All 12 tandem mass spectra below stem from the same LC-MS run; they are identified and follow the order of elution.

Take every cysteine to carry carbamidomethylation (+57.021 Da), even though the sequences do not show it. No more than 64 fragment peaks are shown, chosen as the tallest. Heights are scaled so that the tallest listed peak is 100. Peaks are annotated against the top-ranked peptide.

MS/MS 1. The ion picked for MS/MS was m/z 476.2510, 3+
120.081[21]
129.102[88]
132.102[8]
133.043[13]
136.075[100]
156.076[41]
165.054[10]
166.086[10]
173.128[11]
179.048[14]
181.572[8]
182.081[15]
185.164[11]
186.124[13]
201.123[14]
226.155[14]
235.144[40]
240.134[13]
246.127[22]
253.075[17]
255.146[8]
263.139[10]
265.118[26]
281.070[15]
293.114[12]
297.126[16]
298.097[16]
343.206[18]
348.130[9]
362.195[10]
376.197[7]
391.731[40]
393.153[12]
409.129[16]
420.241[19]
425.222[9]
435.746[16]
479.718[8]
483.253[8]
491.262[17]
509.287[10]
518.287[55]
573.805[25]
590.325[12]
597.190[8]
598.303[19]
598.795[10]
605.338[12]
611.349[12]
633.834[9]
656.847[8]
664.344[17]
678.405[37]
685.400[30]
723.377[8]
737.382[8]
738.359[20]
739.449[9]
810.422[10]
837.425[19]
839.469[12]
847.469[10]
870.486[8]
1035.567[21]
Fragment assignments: 120.081 is immonium F; 136.075 is immonium Y; 166.086 is y1; 235.144 is a2; 263.139 is b2; 297.126 is y2; 425.222 is y3; 509.287 is y8-H2O²⁺; 518.287 is y8²⁺; 573.805 is y9-H2O²⁺; 611.349 is PKEQK internal; 664.344 is y10²⁺; 739.449 is PKEQKK internal; 810.422 is y6; 1035.567 is y8
Ranking:
1. VYEPKEQKKMF | 0.99
Calculated monoisotopic mass: 1425.7326 Da
Mass error: -1.0 ppm
Explained intensity: 31%

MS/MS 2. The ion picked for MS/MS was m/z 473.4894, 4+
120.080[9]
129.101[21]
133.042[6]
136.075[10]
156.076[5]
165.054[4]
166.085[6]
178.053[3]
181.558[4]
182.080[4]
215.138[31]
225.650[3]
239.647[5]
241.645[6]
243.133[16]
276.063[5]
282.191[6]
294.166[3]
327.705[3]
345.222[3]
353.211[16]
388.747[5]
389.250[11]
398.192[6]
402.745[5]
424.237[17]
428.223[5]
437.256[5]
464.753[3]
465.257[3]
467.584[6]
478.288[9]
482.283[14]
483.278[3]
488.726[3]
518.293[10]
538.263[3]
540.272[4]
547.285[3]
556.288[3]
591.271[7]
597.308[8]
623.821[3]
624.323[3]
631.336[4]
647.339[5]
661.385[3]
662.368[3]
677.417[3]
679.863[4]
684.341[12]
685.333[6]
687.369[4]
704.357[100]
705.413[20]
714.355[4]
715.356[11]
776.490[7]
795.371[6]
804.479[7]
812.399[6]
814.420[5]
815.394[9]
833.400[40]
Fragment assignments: 133.042 is immonium C(cam); 156.076 is y1; 239.647 is b4²⁺; 241.645 is y4²⁺; 294.166 is b2; 353.211 is b7²⁺; 398.192 is y7-NH3²⁺; 402.745 is b8²⁺; 465.257 is y4-NH3; 478.288 is b4; 482.283 is y4; 540.272 is b10²⁺; 597.308 is y5; 677.417 is a7; 684.341 is y6; 705.413 is b7; 776.490 is a8; 795.371 is y7-NH3; 804.479 is b8; 812.399 is y7
Ranking:
1. HRIALGGVCDQSDIRGH | 0.99
Calculated monoisotopic mass: 1889.9279 Da
Mass error: +0.3 ppm
Explained intensity: 27%

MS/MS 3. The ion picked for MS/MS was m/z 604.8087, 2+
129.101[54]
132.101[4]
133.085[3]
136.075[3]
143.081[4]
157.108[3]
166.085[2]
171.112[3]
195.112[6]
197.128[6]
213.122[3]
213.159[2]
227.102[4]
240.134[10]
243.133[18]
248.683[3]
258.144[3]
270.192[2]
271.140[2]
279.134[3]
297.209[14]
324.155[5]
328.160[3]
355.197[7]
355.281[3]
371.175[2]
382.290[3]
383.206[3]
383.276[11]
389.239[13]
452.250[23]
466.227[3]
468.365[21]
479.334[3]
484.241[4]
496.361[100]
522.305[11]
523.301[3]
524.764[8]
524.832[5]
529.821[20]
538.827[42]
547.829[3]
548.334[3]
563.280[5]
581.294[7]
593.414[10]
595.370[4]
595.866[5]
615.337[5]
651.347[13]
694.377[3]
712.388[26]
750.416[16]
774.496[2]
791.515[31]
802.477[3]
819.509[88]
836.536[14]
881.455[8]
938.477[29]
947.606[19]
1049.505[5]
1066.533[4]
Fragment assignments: 143.081 is b2; 166.085 is y1; 271.140 is b3; 328.160 is b4; 522.305 is y4; 524.764 is y9-H2O²⁺; 651.347 is y5; 750.416 is y6; 881.455 is y7; 938.477 is y8; 1049.505 is y9-NH3; 1066.533 is y9
Ranking:
1. AAQGMVETRVF | 0.90
Calculated monoisotopic mass: 1207.6019 Da
Mass error: +0.7 ppm
Explained intensity: 14%

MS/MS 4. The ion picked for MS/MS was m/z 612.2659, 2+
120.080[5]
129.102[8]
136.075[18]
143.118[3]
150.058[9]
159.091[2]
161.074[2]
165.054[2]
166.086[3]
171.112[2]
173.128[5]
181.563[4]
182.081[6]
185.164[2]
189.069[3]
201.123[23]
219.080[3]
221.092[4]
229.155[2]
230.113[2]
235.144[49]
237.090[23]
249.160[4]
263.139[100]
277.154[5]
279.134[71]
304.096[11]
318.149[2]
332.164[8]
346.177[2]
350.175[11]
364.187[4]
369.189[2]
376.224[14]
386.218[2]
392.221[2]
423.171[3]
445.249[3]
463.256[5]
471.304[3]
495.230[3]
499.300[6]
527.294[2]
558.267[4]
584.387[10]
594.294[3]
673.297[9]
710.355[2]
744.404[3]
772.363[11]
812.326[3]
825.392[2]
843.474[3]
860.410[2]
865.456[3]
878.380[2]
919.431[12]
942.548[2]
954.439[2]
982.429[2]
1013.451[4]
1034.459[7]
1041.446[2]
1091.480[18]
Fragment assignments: 120.080 is immonium F; 136.075 is immonium Y; 161.074 is a2; 182.081 is y1; 189.069 is b2; 304.096 is b3; 558.267 is y4; 673.297 is y5; 772.363 is y6; 878.380 is b8; 919.431 is y7; 1013.451 is a9; 1034.459 is y8; 1041.446 is b9; 1091.480 is y9
Ranking:
1. MGDFVDRGYY with an M+1 precursor | 0.99
Calculated monoisotopic mass: 1221.5125 Da
Explained intensity: 21%

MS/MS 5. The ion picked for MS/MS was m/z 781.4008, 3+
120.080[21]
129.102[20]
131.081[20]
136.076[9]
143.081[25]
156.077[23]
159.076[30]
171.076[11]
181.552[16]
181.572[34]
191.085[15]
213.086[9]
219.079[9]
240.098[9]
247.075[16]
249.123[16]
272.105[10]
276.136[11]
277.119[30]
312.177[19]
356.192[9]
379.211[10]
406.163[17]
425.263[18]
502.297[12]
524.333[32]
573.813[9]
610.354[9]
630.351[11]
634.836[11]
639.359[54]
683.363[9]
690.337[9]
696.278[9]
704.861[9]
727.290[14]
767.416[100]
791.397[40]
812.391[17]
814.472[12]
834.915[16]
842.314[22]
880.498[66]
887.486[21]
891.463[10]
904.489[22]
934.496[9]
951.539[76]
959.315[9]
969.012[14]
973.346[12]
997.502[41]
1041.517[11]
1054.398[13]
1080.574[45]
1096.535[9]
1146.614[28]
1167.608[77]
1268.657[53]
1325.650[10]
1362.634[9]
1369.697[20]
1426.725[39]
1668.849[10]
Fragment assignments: 120.080 is immonium F; 129.102 is y1-H2O; 136.076 is immonium Y; 249.123 is a2; 277.119 is b2; 406.163 is b3; 573.813 is y10²⁺; 630.351 is y11²⁺; 791.397 is y7; 887.486 is y16²⁺; 904.489 is y8; 969.012 is y17²⁺; 1146.614 is y10; 1325.650 is b11
Ranking:
1. FEEYGKIDTIEIITDRQSGK | 0.90
Calculated monoisotopic mass: 2341.1802 Da
Mass error: +0.2 ppm
Explained intensity: 19%

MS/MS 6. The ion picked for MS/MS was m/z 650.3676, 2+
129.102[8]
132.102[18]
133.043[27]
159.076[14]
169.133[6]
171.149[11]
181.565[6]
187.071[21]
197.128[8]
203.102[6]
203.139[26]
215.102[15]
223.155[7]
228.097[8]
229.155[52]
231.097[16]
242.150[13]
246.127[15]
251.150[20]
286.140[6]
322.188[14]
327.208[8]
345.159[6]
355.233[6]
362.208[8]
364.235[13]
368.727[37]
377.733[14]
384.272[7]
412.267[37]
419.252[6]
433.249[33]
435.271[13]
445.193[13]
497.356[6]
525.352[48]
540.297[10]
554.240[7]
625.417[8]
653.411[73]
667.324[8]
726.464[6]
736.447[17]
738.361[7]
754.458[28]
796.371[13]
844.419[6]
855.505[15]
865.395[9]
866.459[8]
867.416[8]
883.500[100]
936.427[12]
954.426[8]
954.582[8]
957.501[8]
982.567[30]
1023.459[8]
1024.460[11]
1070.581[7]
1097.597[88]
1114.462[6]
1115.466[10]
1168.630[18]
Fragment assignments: 132.102 is y1; 159.076 is DA-CO internal; 187.071 is DA internal; 203.102 is TE-CO internal; 203.139 is y2; 215.102 is VD internal; 231.097 is TE internal; 242.150 is LQ internal; 286.140 is VDA internal; 327.208 is b6²⁺; 355.233 is ILQ internal; 368.727 is b7-H2O²⁺; 377.733 is b7²⁺; 384.272 is a4; 412.267 is b4; 433.249 is b8-H2O²⁺; 445.193 is TEVD internal; 497.356 is a5; 525.352 is b5; 540.297 is b10-H2O²⁺; 625.417 is a6; 653.411 is b6; 726.464 is a7; 736.447 is b7-H2O; 754.458 is b7; 855.505 is a8; 883.500 is b8; 982.567 is b9; 1097.597 is b10; 1168.630 is b11
Ranking:
1. RAAILQTEVDAL | 0.99
Calculated monoisotopic mass: 1298.7194 Da
Mass error: +0.9 ppm
Explained intensity: 67%

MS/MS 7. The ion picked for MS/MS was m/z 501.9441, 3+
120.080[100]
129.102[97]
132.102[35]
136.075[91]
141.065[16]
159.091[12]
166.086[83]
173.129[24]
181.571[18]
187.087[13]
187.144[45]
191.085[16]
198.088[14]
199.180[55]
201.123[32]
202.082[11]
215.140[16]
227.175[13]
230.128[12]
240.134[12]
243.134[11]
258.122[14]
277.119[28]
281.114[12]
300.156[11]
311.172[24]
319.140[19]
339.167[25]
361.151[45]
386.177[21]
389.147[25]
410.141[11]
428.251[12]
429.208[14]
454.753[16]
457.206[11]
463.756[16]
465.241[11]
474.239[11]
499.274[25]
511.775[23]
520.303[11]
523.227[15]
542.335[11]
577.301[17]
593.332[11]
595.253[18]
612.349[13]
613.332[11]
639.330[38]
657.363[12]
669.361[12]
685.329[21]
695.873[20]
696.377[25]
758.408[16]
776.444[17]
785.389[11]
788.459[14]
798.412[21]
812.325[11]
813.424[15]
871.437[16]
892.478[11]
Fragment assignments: 120.080 is immonium F; 166.086 is y1; 199.180 is a2; 227.175 is b2; 281.114 is y2; 300.156 is GEL internal; 386.177 is NRN(deam) internal; 428.251 is GELK internal; 465.241 is y4; 520.303 is b9²⁺; 593.332 is y5; 612.349 is b5; 639.330 is y11²⁺; 669.361 is b6; 695.873 is y12²⁺; 696.377 is y12²⁺ iso1; 798.412 is b7; 892.478 is y8
Ranking:
1. LINRN(deam)GELKLADF | 0.90
2. LIN(deam)RNGELKLADF | 0.10
Localization is not certain.
Calculated monoisotopic mass: 1502.8093 Da
Mass error: +0.8 ppm
Explained intensity: 33%

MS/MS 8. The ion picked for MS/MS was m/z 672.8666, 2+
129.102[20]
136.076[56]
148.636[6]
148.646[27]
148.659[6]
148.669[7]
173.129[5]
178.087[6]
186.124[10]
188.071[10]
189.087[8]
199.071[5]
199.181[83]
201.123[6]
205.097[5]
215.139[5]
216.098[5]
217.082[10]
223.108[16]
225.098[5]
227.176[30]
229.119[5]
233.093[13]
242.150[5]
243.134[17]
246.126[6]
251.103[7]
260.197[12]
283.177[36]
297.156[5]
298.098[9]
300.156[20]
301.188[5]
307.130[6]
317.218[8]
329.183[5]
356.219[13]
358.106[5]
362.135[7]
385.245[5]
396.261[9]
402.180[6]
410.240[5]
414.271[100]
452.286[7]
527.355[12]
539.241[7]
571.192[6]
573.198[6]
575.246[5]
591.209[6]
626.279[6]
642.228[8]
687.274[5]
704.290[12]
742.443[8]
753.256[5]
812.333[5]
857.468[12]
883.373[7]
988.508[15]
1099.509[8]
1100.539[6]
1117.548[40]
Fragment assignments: 186.124 is GK internal; 199.181 is a2; 215.139 is IE-CO internal; 216.098 is SQ internal; 227.176 is b2; 242.150 is QL internal; 243.134 is IE internal; 260.197 is y2; 283.177 is PGK internal; 317.218 is y3; 329.183 is SQL internal; 356.219 is b3; 396.261 is y4-H2O; 414.271 is y4; 527.355 is y5; 742.443 is y7; 857.468 is y8; 988.508 is y9; 1100.539 is y10-NH3; 1117.548 is y10
Ranking:
1. LIEMDSQLPGKL with an M+1 precursor | 0.99
Calculated monoisotopic mass: 1342.7166 Da
Explained intensity: 52%

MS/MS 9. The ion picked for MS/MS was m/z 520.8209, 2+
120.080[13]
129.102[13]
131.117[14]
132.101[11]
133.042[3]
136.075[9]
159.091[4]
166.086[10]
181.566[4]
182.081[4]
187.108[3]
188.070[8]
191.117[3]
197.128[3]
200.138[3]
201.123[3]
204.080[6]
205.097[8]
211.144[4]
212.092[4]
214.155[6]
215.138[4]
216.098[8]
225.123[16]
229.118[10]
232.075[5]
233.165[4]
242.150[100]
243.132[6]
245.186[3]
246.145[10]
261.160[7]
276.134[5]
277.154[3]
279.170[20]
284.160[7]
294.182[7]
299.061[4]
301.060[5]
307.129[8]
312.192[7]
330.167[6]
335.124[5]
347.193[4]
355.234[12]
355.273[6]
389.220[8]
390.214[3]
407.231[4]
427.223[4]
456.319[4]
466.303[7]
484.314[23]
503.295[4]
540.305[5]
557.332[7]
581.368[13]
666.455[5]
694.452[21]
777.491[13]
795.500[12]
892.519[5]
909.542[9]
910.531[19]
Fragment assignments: 132.101 is y1; 229.118 is y2-NH3; 246.145 is y2; 294.182 is PLT-H2O internal; 312.192 is PLT internal; 330.167 is y3-NH3; 347.193 is y3; 355.273 is b3; 456.319 is a4; 466.303 is b4-H2O; 484.314 is b4; 540.305 is y5-NH3; 557.332 is y5; 581.368 is b5; 666.455 is a6; 694.452 is b6; 777.491 is b7-H2O; 795.500 is b7; 892.519 is b8-NH3; 909.542 is b8
Ranking:
1. KLIEPLTNL | 0.99
Calculated monoisotopic mass: 1039.6277 Da
Mass error: -0.5 ppm
Explained intensity: 32%

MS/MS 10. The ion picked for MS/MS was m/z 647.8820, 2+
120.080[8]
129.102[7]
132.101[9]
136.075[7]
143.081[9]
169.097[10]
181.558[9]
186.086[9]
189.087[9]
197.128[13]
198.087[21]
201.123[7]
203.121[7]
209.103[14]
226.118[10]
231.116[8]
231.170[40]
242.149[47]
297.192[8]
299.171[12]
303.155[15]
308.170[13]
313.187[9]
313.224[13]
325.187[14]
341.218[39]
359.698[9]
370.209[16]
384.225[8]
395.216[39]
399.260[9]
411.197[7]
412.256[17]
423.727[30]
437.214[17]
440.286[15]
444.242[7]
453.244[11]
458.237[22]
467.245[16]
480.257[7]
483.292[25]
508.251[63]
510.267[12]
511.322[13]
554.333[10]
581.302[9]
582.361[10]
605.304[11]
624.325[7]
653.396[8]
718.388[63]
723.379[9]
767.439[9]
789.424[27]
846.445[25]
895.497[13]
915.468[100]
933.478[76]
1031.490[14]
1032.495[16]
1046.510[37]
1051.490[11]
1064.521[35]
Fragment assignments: 132.101 is y1; 143.081 is b2; 231.170 is y2; 242.149 is b3; 313.224 is a4; 341.218 is b4; 399.260 is y4; 440.286 is b5; 511.322 is b6; 582.361 is b7; 653.396 is b8; 767.439 is b10; 895.497 is b12
Ranking:
1. AAVVVAAAGGAGPAVL with an M+1 precursor | 0.99
Calculated monoisotopic mass: 1292.7452 Da
Explained intensity: 19%

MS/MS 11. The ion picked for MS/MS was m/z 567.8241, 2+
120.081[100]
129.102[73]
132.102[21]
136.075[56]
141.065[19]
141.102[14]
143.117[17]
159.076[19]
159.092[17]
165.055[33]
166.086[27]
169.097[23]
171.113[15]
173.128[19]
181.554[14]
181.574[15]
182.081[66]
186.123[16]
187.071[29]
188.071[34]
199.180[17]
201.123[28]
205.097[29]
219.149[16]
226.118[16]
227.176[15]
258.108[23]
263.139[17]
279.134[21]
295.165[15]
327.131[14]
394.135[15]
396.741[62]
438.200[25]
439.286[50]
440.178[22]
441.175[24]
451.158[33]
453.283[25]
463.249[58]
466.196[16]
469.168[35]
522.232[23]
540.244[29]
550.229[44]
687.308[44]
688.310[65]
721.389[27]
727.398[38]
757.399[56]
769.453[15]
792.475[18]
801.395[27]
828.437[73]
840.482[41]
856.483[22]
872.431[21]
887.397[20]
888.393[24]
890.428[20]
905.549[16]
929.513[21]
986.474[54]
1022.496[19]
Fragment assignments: 136.075 is immonium Y; 159.076 is a2; 182.081 is y1; 187.071 is b2; 258.108 is b3; 295.165 is y2; 727.398 is b7; 840.482 is b8
Ranking:
1. ADAEVKLILY | 0.90
Calculated monoisotopic mass: 1133.6332 Da
Mass error: +0.4 ppm
Explained intensity: 15%

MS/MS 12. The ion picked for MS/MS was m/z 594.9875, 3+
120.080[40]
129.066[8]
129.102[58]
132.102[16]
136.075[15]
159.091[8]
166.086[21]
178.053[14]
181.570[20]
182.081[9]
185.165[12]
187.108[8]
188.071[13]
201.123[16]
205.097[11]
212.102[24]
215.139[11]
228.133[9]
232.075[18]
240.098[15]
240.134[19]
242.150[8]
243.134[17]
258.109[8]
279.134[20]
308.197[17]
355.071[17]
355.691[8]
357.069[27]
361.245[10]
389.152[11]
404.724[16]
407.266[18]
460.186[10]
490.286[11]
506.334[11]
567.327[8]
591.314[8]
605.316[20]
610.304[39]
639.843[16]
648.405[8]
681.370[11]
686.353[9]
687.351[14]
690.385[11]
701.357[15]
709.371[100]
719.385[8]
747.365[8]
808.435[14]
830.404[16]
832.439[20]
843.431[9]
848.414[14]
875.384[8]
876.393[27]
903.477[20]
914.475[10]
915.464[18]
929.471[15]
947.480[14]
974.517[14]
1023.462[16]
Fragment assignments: 132.102 is y1; 215.139 is y2-H2O; 232.075 is b2; 242.150 is VAA internal; 308.197 is PPL internal; 361.245 is y3; 407.266 is PPLV internal; 490.286 is y4; 506.334 is PPLVV internal; 605.316 is y5; 610.304 is b6; 681.370 is a7; 709.371 is b7; 808.435 is b8; 832.439 is y7; 903.477 is y8; 974.517 is y9
Ranking:
1. ACAPPLVVAANIDEKTL with an M+1 precursor | 0.99
Calculated monoisotopic mass: 1780.9393 Da
Explained intensity: 34%

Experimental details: Species sampled: Homo sapiens. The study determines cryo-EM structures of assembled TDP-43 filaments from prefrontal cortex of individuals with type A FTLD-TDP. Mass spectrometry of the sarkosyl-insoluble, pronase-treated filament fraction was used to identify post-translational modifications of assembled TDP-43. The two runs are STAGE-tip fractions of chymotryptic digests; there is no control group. Digestion enzyme: chymotrypsin. Acquisition: HCD on Orbitrap Eclipse.